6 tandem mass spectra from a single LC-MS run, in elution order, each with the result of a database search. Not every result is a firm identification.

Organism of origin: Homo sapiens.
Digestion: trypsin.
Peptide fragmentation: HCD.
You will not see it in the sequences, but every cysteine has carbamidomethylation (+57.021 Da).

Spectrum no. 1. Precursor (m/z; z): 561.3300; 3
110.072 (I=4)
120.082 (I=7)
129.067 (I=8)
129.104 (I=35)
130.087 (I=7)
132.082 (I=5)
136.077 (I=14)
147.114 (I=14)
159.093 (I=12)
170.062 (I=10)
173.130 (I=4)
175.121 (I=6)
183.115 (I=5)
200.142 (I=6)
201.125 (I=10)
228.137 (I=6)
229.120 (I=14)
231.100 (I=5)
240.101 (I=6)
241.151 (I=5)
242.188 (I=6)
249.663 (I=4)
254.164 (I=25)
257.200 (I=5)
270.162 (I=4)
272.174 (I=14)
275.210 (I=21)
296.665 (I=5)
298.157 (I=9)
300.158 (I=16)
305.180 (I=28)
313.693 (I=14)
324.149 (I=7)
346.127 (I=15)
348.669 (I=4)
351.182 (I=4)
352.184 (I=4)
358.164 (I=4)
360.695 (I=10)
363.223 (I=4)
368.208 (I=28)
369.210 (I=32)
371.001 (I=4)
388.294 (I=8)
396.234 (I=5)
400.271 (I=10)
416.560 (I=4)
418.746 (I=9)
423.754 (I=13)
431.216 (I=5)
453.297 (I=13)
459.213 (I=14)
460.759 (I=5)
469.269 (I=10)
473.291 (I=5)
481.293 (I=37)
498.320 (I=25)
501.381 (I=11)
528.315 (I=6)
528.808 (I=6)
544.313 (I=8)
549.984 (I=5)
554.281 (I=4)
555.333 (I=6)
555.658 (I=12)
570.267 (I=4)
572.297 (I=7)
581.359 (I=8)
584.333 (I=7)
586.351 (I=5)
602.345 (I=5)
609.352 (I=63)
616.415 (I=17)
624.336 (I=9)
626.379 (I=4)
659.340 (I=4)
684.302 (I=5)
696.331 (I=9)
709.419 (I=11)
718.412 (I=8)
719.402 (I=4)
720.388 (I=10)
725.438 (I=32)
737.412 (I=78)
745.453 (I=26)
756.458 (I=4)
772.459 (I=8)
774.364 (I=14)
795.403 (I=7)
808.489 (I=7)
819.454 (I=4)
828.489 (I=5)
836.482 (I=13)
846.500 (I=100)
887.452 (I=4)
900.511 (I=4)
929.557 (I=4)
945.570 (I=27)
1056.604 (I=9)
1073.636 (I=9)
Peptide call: RPNLQQVTEN(+0.98)LIKK [99%]
Formula: C73H128N22O23
Calculated monoisotopic mass: 1680.9523 Da
Cleavages seen: 11 of 13
Assigned peaks:
y(1)	147.11
y(2)	275.21
y(3)	388.29
y(4)	501.38
y(6)	745.45
y(7)	846.50
y(7)^2	423.75
y(8)	945.57
y(8)^2	473.29
y(9)	1073.64
b(2)	254.16
b(3)	368.21
b(4)	481.29
b(4)^2	241.15
b(5)	609.35
b(5)^2	305.18
b(6)	737.41
b(6)^2	369.21
b(7)	836.48
b(7)^2	418.75
b(8)^2	469.27
y(1)-18	129.10
y(1)-17	130.09
y(2)-18	257.20
y(7)-18	828.49
y(9)-17	1056.60
y(9)-18^2	528.32
y(9)-17^2	528.81
b(3)-17	351.18
b(5)-17^2	296.67
b(6)-18	719.40
b(6)-17	720.39
b(6)-17^2	360.70
b(7)-17	819.45
b(8)-17^2	460.76
a(4)	453.30
a(5)	581.36
a(6)	709.42
a(7)	808.49
precursor-17^3	555.66
int. VT-28	173.13
int. VT-18	183.12
int. NL-28	200.14
int. VT	201.13
int. NL	228.14
int. N(+0.98)L	229.12
int. TE	231.10
int. IK	242.19
int. TEN(+0.98)	346.13
int. EN(+0.98)L	358.16
int. TEN(+0.98)L	459.21

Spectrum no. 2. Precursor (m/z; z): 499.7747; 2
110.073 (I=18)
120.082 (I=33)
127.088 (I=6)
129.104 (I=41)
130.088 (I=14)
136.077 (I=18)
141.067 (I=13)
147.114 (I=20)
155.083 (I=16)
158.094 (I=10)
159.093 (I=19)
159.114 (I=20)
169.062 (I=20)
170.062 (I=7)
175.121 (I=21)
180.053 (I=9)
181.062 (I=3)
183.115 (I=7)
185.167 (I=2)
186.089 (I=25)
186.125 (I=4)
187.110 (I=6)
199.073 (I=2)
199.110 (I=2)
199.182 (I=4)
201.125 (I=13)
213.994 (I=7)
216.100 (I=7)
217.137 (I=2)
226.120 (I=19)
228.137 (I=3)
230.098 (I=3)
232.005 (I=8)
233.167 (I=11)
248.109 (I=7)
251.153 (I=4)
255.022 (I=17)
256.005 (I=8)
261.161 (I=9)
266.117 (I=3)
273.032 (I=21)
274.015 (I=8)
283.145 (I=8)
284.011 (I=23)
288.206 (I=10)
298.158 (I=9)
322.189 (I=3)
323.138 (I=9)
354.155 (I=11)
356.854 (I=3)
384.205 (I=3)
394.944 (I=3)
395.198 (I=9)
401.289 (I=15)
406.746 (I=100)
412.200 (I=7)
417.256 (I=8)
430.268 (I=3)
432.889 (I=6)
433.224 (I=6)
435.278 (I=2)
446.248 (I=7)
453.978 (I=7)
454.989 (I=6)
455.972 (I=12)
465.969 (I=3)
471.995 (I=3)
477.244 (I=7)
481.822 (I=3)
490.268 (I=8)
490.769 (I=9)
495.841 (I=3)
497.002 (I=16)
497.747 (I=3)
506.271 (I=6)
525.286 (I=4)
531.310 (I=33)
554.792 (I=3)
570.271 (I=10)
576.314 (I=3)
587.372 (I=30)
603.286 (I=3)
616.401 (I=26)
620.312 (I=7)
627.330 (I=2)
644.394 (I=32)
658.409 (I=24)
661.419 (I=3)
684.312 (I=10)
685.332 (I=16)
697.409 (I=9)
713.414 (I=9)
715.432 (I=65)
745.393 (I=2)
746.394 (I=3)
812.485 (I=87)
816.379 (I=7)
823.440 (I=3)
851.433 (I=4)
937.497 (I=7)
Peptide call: ANPGAWILR with an M+1 precursor [65%]; or AN(+0.98)PGAWILR [25%]
Assigned peaks, assuming the first:
y(1)	175.12
y(2)	288.21
y(3)	401.29
y(4)	587.37
y(5)	658.41
y(6)	715.43
y(7)	812.49
y(7)^2	406.75
b(2)	186.09
b(3)	283.15
b(2)-17	169.06
b(3)-17	266.12
b(4)-17	323.14
a(2)	158.09
precursor-17^2	490.77
int. PGA	226.12
int. PGAW	412.20
int. PGAWI	525.29
immonium W	159.09

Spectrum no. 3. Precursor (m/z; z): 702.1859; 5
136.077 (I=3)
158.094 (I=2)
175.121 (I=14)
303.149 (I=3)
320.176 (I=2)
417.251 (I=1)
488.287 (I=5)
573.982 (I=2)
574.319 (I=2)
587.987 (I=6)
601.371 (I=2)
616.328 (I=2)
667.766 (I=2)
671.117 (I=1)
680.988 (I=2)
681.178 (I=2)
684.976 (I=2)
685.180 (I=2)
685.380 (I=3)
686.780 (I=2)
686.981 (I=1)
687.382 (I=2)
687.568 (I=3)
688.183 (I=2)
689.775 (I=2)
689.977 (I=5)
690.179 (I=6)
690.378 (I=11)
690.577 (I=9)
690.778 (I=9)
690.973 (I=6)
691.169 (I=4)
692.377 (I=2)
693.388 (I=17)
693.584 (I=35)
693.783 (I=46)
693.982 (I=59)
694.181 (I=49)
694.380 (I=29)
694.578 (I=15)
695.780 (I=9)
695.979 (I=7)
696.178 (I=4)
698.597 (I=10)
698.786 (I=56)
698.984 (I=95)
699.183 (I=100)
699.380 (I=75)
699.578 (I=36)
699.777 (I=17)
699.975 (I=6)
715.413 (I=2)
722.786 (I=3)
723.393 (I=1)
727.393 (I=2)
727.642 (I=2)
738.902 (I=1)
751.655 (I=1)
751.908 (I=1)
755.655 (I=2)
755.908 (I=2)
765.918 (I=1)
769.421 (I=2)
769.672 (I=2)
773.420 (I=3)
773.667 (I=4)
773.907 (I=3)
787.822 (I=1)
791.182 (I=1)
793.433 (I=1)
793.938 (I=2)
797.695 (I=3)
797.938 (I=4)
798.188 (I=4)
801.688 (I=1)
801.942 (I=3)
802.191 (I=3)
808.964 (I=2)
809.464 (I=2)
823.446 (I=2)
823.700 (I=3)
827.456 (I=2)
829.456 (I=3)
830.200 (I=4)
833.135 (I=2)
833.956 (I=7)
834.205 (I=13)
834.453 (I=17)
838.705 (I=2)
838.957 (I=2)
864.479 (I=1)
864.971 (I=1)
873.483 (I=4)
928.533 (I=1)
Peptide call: YRQGFTTRYRIYREFARWKVNNLALER [90%]
Formula: C160H244N50O40
Calculated monoisotopic mass: 3505.8596 Da
Cleavages seen: 11 of 26
Assigned peaks:
y(1)	175.12
y(3)	417.25
y(4)	488.29
y(5)	601.37
y(6)	715.41
y(7)	829.46
y(8)	928.53
y(13)^2	808.96
y(14)^2	873.48
y(19)^3	833.14
b(2)	320.18
b(13)^3	587.99
y(1)-17	158.09
y(14)-18^2	864.48
y(14)-17^2	864.97
b(2)-17	303.15
precursor-18^5	698.60
precursor-17^5	698.79
immonium Y	136.08
precursor-17^5 isotope	698.98
precursor-17^5 2nd isotope	699.18
precursor-17^5 3rd isotope	699.38
y(13)^2 isotope	809.46

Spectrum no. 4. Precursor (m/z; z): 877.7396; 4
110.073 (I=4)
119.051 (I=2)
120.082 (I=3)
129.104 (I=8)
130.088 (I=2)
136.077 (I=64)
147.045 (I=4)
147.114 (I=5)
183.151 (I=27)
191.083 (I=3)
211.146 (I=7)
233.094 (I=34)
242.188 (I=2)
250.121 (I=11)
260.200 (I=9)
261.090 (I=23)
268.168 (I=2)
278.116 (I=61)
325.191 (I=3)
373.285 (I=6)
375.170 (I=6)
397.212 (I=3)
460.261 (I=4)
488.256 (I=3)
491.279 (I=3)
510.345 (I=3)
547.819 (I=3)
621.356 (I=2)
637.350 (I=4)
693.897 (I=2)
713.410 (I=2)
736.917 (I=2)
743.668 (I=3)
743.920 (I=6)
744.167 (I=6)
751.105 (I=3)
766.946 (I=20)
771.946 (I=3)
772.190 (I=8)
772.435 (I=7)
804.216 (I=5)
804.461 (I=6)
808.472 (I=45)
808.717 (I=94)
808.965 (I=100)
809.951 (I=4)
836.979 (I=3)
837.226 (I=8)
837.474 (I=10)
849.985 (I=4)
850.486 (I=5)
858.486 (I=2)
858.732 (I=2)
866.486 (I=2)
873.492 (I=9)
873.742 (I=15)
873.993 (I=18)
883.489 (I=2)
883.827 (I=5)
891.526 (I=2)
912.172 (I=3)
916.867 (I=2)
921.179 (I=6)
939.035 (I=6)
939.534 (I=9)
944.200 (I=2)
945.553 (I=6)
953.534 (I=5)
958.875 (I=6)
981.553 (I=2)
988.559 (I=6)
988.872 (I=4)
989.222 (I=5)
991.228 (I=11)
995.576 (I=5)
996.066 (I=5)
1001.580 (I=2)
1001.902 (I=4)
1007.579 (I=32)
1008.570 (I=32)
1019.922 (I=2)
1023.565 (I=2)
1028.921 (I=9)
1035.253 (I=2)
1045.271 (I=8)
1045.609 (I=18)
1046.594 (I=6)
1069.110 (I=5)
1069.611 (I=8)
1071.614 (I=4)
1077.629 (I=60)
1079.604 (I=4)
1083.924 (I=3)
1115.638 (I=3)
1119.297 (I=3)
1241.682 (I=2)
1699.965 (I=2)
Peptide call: YNPIGESVLREIFIKTDNRVSGKYFAHIIK [99%]
Formula: C162H255N43O44
Calculated monoisotopic mass: 3506.9038 Da
Cleavages seen: 15 of 29
Assigned peaks:
y(1)	147.11
y(2)	260.20
y(3)	373.29
y(4)	510.35
y(7)	891.53
y(13)^2	766.95
y(16)^2	939.04
y(17)^2	995.58
y(18)^2	1069.11
y(24)^3	945.55
y(25)^3	988.56
y(26)^3	1007.58
y(27)^3	1045.27
y(29)^3	1115.64
y(29)^4	836.98
b(2)	278.12
b(3)	375.17
b(4)	488.26
y(1)-18	129.10
y(1)-17	130.09
y(2)-18	242.19
b(2)-17	261.09
a(2)	250.12
a(4)	460.26
precursor-17^4	873.49
int. PIG	268.17
int. NPI	325.19
int. PIGE	397.21
immonium H	110.07
immonium F	120.08
immonium Y	136.08
y(29)^4 isotope	837.23
y(29)^4 2nd isotope	837.47
precursor-17^4 isotope	873.74
precursor-17^4 2nd isotope	873.99
y(16)^2 isotope	939.53
y(27)^3 isotope	1045.61
y(18)^2 isotope	1069.61

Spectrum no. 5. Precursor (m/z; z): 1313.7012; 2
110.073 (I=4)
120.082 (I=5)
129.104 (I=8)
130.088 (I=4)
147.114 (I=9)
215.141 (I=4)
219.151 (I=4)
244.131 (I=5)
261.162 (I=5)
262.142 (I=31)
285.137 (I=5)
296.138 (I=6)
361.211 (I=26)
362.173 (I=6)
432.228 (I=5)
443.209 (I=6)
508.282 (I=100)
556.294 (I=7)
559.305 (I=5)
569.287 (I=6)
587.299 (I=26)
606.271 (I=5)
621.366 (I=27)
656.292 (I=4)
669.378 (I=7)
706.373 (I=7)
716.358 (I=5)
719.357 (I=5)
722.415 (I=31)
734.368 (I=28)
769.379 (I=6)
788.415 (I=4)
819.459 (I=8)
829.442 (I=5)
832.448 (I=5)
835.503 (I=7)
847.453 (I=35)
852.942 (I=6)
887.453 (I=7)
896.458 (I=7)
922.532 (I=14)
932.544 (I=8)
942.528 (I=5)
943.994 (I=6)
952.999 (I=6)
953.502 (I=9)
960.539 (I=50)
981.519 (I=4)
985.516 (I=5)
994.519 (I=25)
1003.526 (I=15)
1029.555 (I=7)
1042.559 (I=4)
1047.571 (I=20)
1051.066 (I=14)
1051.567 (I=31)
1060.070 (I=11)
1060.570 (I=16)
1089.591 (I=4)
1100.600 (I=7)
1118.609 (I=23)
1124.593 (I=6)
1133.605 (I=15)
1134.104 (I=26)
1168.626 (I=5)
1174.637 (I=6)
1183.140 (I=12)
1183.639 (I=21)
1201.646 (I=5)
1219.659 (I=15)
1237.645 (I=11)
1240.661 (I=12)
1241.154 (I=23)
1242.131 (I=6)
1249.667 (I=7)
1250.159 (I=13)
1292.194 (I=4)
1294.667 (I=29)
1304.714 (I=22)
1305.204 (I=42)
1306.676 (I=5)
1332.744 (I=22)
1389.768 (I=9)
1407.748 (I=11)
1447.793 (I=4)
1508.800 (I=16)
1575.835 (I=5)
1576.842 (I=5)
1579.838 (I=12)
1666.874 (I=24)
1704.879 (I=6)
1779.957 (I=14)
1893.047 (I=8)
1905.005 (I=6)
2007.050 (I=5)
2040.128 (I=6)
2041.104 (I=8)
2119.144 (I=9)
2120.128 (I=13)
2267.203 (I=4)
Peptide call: KYGTHFLLSATLGGEESLTIFVDK [99%]
Formula: C121H188N28O37
Calculated monoisotopic mass: 2625.3690 Da
Cleavages seen: 19 of 23
Assigned peaks:
y(1)	147.11
y(2)	262.14
y(3)	361.21
y(4)	508.28
y(5)	621.37
y(6)	722.42
y(7)	835.50
y(8)	922.53
y(11)	1237.65
y(12)	1294.67
y(13)	1407.75
y(14)	1508.80
y(15)	1579.84
y(16)	1666.87
y(17)	1779.96
y(18)	1893.05
y(19)	2040.13
y(23)^2	1249.67
b(5)	587.30
b(6)	734.37
b(7)	847.45
b(8)	960.54
b(9)	1047.57
b(10)	1118.61
b(11)	1219.66
b(12)	1332.74
b(13)	1389.77
b(15)	1575.84
b(15)^2	788.42
b(16)	1704.88
b(16)^2	852.94
b(17)^2	896.46
b(18)	1905.01
b(18)^2	953.00
b(19)^2	1003.53
b(20)	2119.14
b(20)^2	1060.07
b(21)^2	1133.61
b(22)^2	1183.14
b(23)^2	1240.66
y(1)-18	129.10
y(1)-17	130.09
y(2)-18	244.13
y(23)-17^2	1241.15
b(4)-18	432.23
b(5)-18	569.29
b(6)-18	716.36
b(7)-18	829.44
b(8)-18	942.53
b(9)-18	1029.56
b(10)-18	1100.60
b(11)-18	1201.65
b(17)-18^2	887.45
b(18)-18^2	943.99
b(19)-18^2	994.52
b(20)-18^2	1051.07
b(21)-18^2	1124.59
a(5)	559.31
a(6)	706.37
a(7)	819.46
a(8)	932.54
precursor-17^2	1305.20
int. TL	215.14
int. FL	261.16
int. HF	285.14
int. GTH	296.14
int. FVD	362.17
int. GTHF	443.21
immonium H	110.07
immonium F	120.08
b(18)^2 isotope	953.50
b(20)-18^2 isotope	1051.57
b(20)^2 isotope	1060.57
b(21)^2 isotope	1134.10
b(22)^2 isotope	1183.64
y(23)^2 isotope	1250.16
b(15) isotope	1576.84

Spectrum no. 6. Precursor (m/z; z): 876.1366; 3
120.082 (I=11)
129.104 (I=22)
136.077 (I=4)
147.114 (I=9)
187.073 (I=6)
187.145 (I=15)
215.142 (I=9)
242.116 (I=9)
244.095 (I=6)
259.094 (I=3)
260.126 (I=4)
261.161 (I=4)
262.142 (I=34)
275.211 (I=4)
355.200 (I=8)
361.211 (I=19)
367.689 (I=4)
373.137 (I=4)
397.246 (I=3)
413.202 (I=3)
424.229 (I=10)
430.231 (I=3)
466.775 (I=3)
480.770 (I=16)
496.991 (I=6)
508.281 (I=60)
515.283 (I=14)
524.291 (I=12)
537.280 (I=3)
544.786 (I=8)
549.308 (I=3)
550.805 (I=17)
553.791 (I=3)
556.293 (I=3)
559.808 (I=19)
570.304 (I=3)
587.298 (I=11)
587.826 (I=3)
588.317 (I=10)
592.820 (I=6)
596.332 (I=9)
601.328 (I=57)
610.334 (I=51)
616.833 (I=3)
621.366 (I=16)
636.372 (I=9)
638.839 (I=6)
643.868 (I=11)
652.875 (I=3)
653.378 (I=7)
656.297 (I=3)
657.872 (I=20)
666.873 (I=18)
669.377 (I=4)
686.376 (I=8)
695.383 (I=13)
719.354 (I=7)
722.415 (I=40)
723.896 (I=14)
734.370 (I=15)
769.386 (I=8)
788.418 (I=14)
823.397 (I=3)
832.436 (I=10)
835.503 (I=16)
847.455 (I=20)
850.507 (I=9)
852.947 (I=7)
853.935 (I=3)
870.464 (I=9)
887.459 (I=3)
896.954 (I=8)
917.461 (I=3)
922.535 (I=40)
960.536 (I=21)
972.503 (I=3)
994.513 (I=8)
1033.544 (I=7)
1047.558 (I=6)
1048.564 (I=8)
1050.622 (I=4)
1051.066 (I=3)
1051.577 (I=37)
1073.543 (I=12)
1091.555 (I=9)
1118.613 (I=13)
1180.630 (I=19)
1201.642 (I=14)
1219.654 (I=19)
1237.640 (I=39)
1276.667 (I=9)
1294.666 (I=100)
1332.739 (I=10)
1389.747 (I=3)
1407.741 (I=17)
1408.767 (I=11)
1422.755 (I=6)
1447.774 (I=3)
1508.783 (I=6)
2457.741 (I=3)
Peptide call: KYGTHFLLSATLGGEESLTIFVDK [99%]
Formula: C121H188N28O37
Calculated monoisotopic mass: 2625.3690 Da
Cleavages seen: 19 of 23
Assigned peaks:
y(1)	147.11
y(2)	262.14
y(3)	361.21
y(4)	508.28
y(5)	621.37
y(6)	722.42
y(7)	835.50
y(8)	922.54
y(9)	1051.58
y(10)	1180.63
y(11)	1237.64
y(12)	1294.67
y(13)	1407.74
y(14)	1508.78
b(5)	587.30
b(6)	734.37
b(6)^2	367.69
b(7)	847.46
b(7)^2	424.23
b(8)	960.54
b(8)^2	480.77
b(9)	1047.56
b(9)^2	524.29
b(10)	1118.61
b(10)^2	559.81
b(11)	1219.65
b(11)^2	610.33
b(12)	1332.74
b(12)^2	666.87
b(13)	1389.75
b(13)^2	695.38
b(14)^2	723.90
b(15)^2	788.42
b(16)^2	852.95
y(1)-18	129.10
y(12)-18	1276.67
y(12)-18^2	638.84
b(9)-18^2	515.28
b(10)-18^2	550.81
b(11)-18	1201.64
b(11)-18^2	601.33
b(12)-18^2	657.87
b(13)-18^2	686.38
b(17)-18^2	887.46
b(19)-18^2	994.51
b(20)-18^2	1051.07
precursor-17^3	870.46
int. GE	187.07
int. TL-28	187.15
int. TL	215.14
int. SAT-18	242.12
int. GGE	244.10
int. EE	259.09
int. SAT	260.13
int. FL	261.16
int. GGEE	373.14
immonium F	120.08
immonium Y	136.08
b(9) isotope	1048.56